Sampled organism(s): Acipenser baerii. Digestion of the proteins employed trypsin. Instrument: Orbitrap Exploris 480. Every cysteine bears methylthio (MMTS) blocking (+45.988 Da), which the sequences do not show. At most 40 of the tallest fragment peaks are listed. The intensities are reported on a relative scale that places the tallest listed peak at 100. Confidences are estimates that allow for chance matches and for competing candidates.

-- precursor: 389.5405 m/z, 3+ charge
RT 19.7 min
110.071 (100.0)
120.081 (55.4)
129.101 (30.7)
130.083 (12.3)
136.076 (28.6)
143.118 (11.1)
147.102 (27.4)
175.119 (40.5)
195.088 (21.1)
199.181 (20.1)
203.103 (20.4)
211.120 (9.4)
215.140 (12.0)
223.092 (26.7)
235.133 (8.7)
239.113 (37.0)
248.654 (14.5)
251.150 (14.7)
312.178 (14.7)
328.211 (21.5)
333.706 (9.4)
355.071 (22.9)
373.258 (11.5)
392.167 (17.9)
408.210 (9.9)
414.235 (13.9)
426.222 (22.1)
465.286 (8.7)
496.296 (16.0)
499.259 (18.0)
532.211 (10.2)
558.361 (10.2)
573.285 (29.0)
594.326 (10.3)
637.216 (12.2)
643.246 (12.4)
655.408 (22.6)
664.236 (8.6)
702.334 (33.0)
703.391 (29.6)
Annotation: 175.119: y1 +R, 312.178: y2 +H, 426.222: y3 +N, 573.285: y4 +F, 702.334: y5 +E, 408.210: y6^2 +L, 239.113: b2 +TH, 465.286: b4 +LL, 594.326: b5 +E, 211.120: a2, 251.150: internal-HL, 110.071: immonium H, 120.081: immonium F
Ranking:
1) THLLEFNHR, probability 99%
Modifications: none | Theoretical neutral mass: 1165.5992 Da | Explained intensity: 45% | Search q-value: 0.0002 | Residues the ladder does not order: T1-H2